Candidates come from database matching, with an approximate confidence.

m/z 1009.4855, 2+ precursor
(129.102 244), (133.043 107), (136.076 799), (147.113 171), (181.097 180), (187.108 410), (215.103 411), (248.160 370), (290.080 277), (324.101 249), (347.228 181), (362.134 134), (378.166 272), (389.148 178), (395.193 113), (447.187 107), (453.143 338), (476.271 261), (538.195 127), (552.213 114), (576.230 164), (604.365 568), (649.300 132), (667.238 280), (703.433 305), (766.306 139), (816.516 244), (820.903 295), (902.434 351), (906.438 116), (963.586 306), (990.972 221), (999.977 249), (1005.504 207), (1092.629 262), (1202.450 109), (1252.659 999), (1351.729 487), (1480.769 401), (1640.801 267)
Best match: DVYC[+57.0215]EVC[+57.0215]EFLVKEVTK 0.99
Elemental formula: C89H140N20O29S2 | Precursor error: +1.4 ppm | Share of listed intensity explained: 85% | Cleavages seen: 14 of 15 | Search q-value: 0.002 | Protein: Prosaposin (PSAP, P07602) | Location: 312-327 | Protein's organism: Homo sapiens | Peptide ends: one end was not made by the enzyme
Ion assignments: y1-H2O at 129.102, Imm-C(cam) at 133.043, Imm-Y at 136.076, y1 at 147.113, a2 at 187.108, b2 at 215.103, y2 at 248.160, internal C[+57.0215]E at 290.080, internal YC[+57.0215] at 324.101, y3 at 347.228, b3 at 378.166, internal C[+57.0215]EV at 389.148, internal YC[+57.0215]E at 453.143, y4 at 476.271, b4 at 538.195, internal VYC[+57.0215]E at 552.213, y5 at 604.365, b5 at 667.238, y6 at 703.433, b6 at 766.306, y7 at 816.516, y13^2 at 820.903, y14^2 at 902.434, y8 at 963.586, y9 at 1092.629, b9 at 1202.450, y10 at 1252.659, y11 at 1351.729, y12 at 1480.769, y13 at 1640.801

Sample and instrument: Species sampled: Homo sapiens. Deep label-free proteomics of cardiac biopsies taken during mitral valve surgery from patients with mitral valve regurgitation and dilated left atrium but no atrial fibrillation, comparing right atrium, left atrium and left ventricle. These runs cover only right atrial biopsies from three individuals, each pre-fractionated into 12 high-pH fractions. Experimental condition: material: right atrium biopsy; clinical group: mitral valve regurgitation; fraction: 2. The protease used was trypsin. Fragmentation was carried out by HCD, with Q Exactive as the instrument.